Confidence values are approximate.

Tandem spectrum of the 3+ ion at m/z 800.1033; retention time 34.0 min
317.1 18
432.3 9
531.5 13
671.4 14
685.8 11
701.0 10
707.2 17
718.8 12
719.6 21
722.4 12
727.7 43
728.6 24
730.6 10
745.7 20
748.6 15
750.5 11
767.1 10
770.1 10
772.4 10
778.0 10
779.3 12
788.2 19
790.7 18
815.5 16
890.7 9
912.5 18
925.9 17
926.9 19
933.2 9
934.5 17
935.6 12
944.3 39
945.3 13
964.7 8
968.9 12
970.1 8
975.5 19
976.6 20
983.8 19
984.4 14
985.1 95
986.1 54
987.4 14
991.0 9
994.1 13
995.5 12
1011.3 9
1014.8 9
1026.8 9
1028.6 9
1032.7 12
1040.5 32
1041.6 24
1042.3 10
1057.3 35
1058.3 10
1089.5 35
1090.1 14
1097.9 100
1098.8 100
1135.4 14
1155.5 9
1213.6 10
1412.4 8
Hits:
* VGC[Carbamidomethyl]IPTRSDLNKLENGIVIDGK [99%]
Precursor error: +8.1 ppm
Matched intensity: 41%
Cleavages seen: 9 of 21
Protein match: Pseudouridine synthase (C8U37_10762, A0A2T5ILJ4)
Residues: 135-156
Taxon: Trichococcus patagoniensis
Observed mass: 2397.288 Da
Residues whose order the peaks leave open: V1-I4, P5-D9, L10-K12, N15-I17, G21-K22
Fragment annotation: y4+ at 432.3; y8+ at 815.5; y9+ at 944.3; y10+ at 1057.3; y13++ at 707.2; y18++ at 985.1; b12++ at 671.4; b13++ at 727.7; b17++ at 934.5; b18++ at 983.8; b19++ at 1040.5; b20++ at 1097.9; b13-H2O++ at 718.8; y21+++ or b7-NH3+ at 767.1; b20-NH3++ or b20-H2O++ at 1089.5; y9+ iso1 at 945.3; y10+ iso1 at 1058.3

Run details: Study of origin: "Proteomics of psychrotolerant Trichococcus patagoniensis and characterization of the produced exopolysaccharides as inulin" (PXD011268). Sample organism: Trichococcus patagoniensis. Recorded for this sample: strain: DSM 18806T; material: cells; treatment: growth at 0 °C; extract: French press lysate, in-gel tryptic digest; fraction: gel slice d. The digestion used trypsin. These are CID spectra acquired on LTQ Orbitrap. The fragment scans are low resolution (about ±0.5 m/z).